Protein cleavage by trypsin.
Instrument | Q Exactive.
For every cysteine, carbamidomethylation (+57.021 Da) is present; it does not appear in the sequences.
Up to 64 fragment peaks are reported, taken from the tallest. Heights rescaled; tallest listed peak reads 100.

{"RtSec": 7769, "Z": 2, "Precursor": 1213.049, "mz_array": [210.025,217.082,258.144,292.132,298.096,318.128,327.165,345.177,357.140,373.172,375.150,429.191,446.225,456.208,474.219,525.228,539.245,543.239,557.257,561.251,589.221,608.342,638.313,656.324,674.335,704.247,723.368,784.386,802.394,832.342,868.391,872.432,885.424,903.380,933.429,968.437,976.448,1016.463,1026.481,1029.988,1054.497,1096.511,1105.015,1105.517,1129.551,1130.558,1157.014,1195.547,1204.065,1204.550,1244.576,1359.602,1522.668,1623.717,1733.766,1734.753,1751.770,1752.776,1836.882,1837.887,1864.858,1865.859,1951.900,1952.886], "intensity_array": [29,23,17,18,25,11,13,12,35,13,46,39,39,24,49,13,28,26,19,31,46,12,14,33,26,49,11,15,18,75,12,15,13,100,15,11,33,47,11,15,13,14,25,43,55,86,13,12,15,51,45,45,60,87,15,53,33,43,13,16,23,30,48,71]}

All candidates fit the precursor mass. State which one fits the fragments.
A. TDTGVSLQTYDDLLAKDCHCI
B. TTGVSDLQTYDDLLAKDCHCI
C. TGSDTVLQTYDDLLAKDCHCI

Candidate A, TDTGVSLQTYDDLLAKDCHCI. Matched b and y fragment ions: 26 for A, 19 for B and 18 for C.

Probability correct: 99%
Annotated peaks:
b2: 217.082
internal TGV: 258.144
y2: 292.132
internal CH: 298.096
b3: 318.128
internal TGVS: 345.177
b4-H2O: 357.140
internal DTGV: 373.172
b4: 375.150
y3: 429.191
a5: 446.225
b5-H2O: 456.208
b5: 474.219
b6-H2O: 543.239
b6: 561.251
y4: 589.221
b7-H2O: 656.324
b7: 674.335
y5: 704.247
b8-H2O: 784.386
b8: 802.394
y6: 832.342
b9-H2O: 885.424
y7: 903.380
y16^2: 976.448
y8: 1016.463
y18^2: 1054.497
y19-NH3^2: 1096.511
y19^2: 1105.015
y19^2+i: 1105.517
y9: 1129.551
precursor-NH3^2: 1204.550
y10: 1244.576
y11: 1359.602
y12: 1522.668
y13: 1623.717
y14-H2O: 1733.766
y14-NH3: 1734.753
y14: 1751.770
y14+i: 1752.776
b17: 1836.882
b17+i: 1837.887
y15: 1864.858
y15+i: 1865.859
y16: 1951.900